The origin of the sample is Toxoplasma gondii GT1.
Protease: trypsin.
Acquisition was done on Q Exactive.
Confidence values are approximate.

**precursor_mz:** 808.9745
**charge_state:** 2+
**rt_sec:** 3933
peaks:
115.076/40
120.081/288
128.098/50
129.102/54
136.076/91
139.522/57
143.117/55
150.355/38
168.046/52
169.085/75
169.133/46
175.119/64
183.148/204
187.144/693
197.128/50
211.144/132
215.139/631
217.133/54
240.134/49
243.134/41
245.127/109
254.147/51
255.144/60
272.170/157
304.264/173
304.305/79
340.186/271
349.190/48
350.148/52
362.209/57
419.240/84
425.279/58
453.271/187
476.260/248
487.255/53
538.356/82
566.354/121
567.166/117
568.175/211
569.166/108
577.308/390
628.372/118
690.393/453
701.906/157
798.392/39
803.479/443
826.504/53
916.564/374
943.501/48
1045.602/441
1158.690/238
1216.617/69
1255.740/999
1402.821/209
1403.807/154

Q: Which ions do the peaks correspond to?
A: {"y11": 1255.740, "a2": 187.144, "b2": 215.139, "y6": 690.393, "y7": 803.479, "y9": 1045.602, "y5": 577.308, "y8": 916.564, "imm. F": 120.081, "internal PLE": 340.186, "y4": 476.260, "y10": 1158.690, "y12": 1402.821, "internal PL-CO": 183.148, "internal PLEL": 453.271, "y2": 272.170, "y12++": 701.906, "internal PL": 211.144, "internal PLELL": 566.354, "y11++": 628.372, "internal FP": 245.127, "y3": 419.240, "y1": 175.119, "y2-NH3": 255.144, "b3": 362.209, "internal FP-CO": 217.133, "internal FPLE": 487.255, "b2-H2O": 197.128, "internal LE": 243.134}

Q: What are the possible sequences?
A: TIFPLELLLTGFPR - 99%